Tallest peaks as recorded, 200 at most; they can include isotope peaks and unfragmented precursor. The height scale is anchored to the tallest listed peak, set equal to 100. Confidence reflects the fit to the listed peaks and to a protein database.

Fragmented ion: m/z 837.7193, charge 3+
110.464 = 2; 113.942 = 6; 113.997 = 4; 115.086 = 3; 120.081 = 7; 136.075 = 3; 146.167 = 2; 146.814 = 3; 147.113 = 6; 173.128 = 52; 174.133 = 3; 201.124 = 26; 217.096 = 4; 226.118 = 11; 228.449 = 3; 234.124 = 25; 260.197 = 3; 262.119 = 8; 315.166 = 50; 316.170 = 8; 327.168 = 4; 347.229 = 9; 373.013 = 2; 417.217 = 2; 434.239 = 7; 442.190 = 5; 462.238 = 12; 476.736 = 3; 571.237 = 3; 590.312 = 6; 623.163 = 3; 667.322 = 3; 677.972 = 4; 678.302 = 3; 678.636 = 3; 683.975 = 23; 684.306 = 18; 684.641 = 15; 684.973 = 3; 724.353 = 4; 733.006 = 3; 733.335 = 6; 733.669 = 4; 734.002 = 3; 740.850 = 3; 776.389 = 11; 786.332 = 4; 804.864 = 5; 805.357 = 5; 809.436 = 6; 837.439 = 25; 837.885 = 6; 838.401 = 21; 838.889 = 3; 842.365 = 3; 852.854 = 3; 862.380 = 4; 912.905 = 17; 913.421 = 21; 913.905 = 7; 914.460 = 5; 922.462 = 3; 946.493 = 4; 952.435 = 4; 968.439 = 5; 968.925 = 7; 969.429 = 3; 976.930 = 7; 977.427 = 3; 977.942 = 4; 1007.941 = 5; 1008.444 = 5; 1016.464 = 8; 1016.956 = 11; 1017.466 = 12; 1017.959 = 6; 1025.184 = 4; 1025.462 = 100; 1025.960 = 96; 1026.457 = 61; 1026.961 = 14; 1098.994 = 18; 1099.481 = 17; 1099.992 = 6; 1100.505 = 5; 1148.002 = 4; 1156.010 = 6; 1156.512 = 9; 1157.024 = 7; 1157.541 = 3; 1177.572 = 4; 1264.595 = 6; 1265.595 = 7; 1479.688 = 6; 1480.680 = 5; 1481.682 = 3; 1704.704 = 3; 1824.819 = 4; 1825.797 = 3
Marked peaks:
- y1 +K, 147.113
- y2 +L, 260.197
- y3 +S, 347.229
- y5 +QD, 590.312
- y6 +W, 776.389
- y9 +TYH, 1177.572
- y10 +S, 1264.595
- y12 +SQ, 1479.688
- y13++ +E, 804.864
- y14++ +D, 862.380
- y15 +T, 1824.819
- y15++, 912.905
- y16++ +Q, 976.930
- y18++ +FP, 1098.994
- y19++ +N, 1156.010
- b2 +SI, 201.124
- b3 +N, 315.166
- b4 +F, 462.238
- b17++, 1025.462
- a2, 173.128
- a4, 434.239
- int PQ, 226.118
- int NF-CO, 234.124
- int NF, 262.119
- int PQT, 327.168
- int PQTD, 442.190
- int PQTDE, 571.237
- F immonium, 120.081
- Y immonium, 136.075
- a2 13C, 174.133
- b3 13C, 316.170
- y16++ 13C, 977.427
- b17++ 13C, 1025.960
- b17++ 13C2, 1026.457
- b17++ 13C3, 1026.961
- y19++ 13C, 1156.512
- y10 13C, 1265.595
- y12 13C, 1480.680
- y12 13C2, 1481.682
Likeliest peptide: SINFPQTDESQSTYHWQDSLK
Confidence: almost certain
Alternative assignments: nothing close
PTMs: none | Formula: C110H159N29O39 | Matched intensity: 63% | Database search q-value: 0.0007 | Residues the ladder does not order: S1-I2, S10-Q11, T13-H15

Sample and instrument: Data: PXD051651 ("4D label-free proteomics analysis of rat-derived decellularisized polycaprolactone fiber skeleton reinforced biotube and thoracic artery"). The sample comes from Rattus norvegicus. The sample: material: decellularized polycaprolactone fiber reinforced biotube. The digestion used trypsin. The mass spectrometer used was Orbitrap Fusion, with HCD as the fragmentation method.